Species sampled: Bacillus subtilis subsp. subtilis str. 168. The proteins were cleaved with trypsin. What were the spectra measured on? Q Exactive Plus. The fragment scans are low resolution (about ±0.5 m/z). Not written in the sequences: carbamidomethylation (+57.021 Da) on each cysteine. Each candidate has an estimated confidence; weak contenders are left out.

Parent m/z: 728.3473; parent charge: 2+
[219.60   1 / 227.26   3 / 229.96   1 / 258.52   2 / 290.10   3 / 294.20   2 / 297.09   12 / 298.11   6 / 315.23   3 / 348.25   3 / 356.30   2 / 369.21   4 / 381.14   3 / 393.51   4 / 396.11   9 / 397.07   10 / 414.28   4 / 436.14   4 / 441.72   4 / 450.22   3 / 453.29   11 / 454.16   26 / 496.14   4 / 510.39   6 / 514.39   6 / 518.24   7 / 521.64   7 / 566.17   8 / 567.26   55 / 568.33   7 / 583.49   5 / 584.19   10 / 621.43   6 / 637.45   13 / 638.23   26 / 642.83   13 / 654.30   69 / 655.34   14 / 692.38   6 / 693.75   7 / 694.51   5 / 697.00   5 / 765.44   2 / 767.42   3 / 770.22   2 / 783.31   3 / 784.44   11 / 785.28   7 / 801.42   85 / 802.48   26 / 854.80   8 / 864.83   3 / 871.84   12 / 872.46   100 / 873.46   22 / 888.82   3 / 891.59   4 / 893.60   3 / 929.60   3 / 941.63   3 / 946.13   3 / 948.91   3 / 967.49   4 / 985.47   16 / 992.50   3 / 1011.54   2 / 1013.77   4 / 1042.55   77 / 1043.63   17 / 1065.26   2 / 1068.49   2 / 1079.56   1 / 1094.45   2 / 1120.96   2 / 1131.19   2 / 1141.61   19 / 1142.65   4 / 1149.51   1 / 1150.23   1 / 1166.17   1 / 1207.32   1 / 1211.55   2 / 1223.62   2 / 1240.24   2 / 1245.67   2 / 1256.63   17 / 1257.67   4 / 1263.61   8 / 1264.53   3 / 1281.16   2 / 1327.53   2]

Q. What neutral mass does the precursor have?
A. In daltons, 1454.680, from (m/z − 1.00728) × 2.

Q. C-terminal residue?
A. R = arginine.

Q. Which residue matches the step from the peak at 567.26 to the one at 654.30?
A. The residue mass of serine (S) is 87.03, which matches the gap of 87.04.

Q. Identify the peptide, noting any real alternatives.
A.
1) QADVGLAFSGGYDR (0.99)

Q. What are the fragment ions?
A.
y2	290.10
b3-H2O	297.09
b3	315.23
b4-H2O	396.11
b4-NH3	397.07
b4	414.28
y3 or b5-H2O	453.29
b5-NH3	454.16
y4	510.39
y5	567.26
y5 13C	568.33
b6	584.19
b7-H2O	637.45
y6	654.30
y7-H2O	783.31
b8-H2O	784.44
b8-H2O 13C	785.28
y7	801.42
b8	802.48
y8	872.46
y8 13C	873.46
y9-H2O	967.49
y9	985.47
y10	1042.55
y10 13C	1043.63
y11	1141.61
y11 13C	1142.65
b12-NH3	1149.51
y12	1256.63
y12 13C	1257.67
b13-H2O	1263.61

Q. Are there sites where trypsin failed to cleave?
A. There are none.

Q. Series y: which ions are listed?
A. y2, y4, y5, y6, y7, y8, y9, y10, y11 and y12.

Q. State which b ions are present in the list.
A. b3, b4, b6 and b8.

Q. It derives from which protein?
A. Ribosome-associated protein quality control protein P2 (rqcP2, P71020), residues 52 to 65.